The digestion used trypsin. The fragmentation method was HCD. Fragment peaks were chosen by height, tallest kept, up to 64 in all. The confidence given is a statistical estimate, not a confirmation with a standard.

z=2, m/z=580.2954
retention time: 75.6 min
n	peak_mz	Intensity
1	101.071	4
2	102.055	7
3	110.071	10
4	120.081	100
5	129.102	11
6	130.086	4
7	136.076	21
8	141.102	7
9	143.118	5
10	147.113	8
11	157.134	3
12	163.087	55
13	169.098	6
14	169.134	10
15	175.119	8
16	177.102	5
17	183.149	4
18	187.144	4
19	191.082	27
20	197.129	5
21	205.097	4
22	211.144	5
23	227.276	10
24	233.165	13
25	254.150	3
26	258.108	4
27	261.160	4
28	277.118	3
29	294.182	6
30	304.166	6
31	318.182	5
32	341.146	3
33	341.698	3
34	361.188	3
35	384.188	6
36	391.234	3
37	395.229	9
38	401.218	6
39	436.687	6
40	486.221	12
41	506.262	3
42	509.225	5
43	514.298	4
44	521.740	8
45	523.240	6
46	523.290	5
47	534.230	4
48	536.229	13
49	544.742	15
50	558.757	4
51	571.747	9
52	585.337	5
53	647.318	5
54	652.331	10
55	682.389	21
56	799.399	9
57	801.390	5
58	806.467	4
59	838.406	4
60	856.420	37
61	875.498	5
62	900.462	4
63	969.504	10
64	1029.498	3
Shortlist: {"(+43.01)-FLGFEQTFK": "85%", "anything else": "15%"}
Modifications: carbamylation on the N-terminus
Calculated monoisotopic mass: 1158.5710 Da
Bonds covered: 8 of 8
Fragment ions:
ion	m/z
Imm-Q	101.071
Imm-E	102.055
Imm-F	120.081
y1-H2O	129.102
y1-NH3	130.086
y1	147.113
a1	163.087
internal-GF-CO	177.102
b1	191.082
internal-GF	205.097
internal-EQ	258.108
internal-FE	277.118
y2	294.182
b2	304.166
internal-LGF	318.182
b3	361.188
y3	395.229
y4-NH3	506.262
y4	523.290
y5	652.331
y6	799.399
y7-H2O	838.406
y7	856.420
y8	969.504